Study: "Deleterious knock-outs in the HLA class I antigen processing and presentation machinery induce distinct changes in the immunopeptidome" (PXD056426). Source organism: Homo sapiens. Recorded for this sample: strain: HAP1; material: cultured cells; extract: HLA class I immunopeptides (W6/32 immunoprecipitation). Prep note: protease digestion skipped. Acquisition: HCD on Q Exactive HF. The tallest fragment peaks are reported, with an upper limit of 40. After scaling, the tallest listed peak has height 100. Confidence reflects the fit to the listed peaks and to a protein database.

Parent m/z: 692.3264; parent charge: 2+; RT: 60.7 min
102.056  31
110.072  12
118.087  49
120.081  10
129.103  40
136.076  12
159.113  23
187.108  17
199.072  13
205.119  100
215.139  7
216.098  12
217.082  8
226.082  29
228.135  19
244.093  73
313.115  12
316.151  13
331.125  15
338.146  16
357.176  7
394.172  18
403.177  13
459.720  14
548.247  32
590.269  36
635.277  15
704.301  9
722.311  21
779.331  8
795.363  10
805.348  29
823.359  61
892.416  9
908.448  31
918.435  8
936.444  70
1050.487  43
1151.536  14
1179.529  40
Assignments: [(118.087, "y1"), (205.119, "y2"), (548.247, "b4"), (635.277, "b5"), (722.311, "b6"), (823.359, "b7"), (936.444, "b8"), (1050.487, "b9"), (1179.529, "b10"), (590.269, "b10²⁺"), (187.108, "y2-H2O"), (316.151, "y3-H2O"), (704.301, "b6-H2O"), (805.348, "b7-H2O"), (403.177, "b7-H2O²⁺"), (918.435, "b8-H2O"), (459.720, "b8-H2O²⁺"), (795.363, "a7"), (908.448, "a8"), (1151.536, "a10"), (199.072, "ES-H2O internal"), (215.139, "TL internal"), (216.098, "NE-CO internal"), (217.082, "ES internal"), (226.082, "NE-H2O internal"), (228.135, "LN internal"), (244.093, "NE internal"), (313.115, "NES-H2O internal"), (331.125, "NES internal"), (357.176, "LNE internal"), (102.056, "imm. E"), (120.081, "imm. F")]
First choice: REFDSSTLNESV
Confidence: 99%
Not ruled out: nothing close
PTMs: none
Monoisotopic mass: 1382.6314 Da
Backbone bonds with an ion: 8 of 11
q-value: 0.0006
Protein match: Protein YIPF6 (YIPF6, Q96EC8)
Residues: 47-58
Protein's organism: Homo sapiens
Order taken from the database: R1-D4